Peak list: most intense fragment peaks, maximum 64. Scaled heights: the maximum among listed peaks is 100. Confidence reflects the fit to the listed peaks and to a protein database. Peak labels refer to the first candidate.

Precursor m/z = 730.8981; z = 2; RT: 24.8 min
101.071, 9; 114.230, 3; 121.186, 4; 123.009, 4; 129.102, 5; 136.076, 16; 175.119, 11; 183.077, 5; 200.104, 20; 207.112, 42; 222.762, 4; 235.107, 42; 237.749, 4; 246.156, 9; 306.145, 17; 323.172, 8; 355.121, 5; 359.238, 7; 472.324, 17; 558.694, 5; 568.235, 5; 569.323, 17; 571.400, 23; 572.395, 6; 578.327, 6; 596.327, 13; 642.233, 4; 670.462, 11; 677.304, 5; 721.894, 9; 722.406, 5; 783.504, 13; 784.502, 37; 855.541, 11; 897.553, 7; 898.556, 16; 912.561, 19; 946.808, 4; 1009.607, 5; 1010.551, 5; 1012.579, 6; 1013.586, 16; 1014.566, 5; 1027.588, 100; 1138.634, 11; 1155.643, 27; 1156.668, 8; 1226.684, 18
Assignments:
| m/z | ion |
|---|---|
| 175.119 | y1+ +R |
| 246.156 | y2+ +A |
| 359.238 | y3+ +L |
| 472.324 | y4+ +L |
| 670.462 | y6+ +VV |
| 784.502 | y7+ +N |
| 855.541 | y8+ +A |
| 912.561 | y9+ +G |
| 1027.588 | y10+ +N(deam) |
| 1155.643 | y11+ +Q |
| 578.327 | y11++ |
| 1226.684 | y12+ +A |
| 235.107 | b2+ +AY |
| 306.145 | b3+ +A |
| 207.112 | a2+ |
| 721.894 | p-H2O++ |
| 200.104 | int. AQ |
| 101.071 | imm(Q) |
| 136.076 | imm(Y) |
Top hit: AYAQN(deam)GANVVLLAR
Probability correct: 0.99
Alternatives: none found
Mods: deamidation on N5 | Calculated monoisotopic mass: 1459.7783 Da | Share of listed intensity explained: 66% | Cleavages seen: 11 of 13 | From protein: 3-oxoacyl-ACP reductase (CPZ25_012155, A0A4P9C8Y0) | Location: 25-38 | Neutral mass: 1459.782 Da | Order not shown by the fragments: A1-Y2

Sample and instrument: Biological source: Eubacterium maltosivorans. Conditions of this sample: material: cells; medium: basal medium with 2.5 g/L peptone and 2.5 g/L yeast extract; treatment: betaine; dose: 20 mM; time: late exponential phase. The enzyme used for digestion was trypsin. The spectra come from Orbitrap Exploris 480, and fragmentation was by HCD.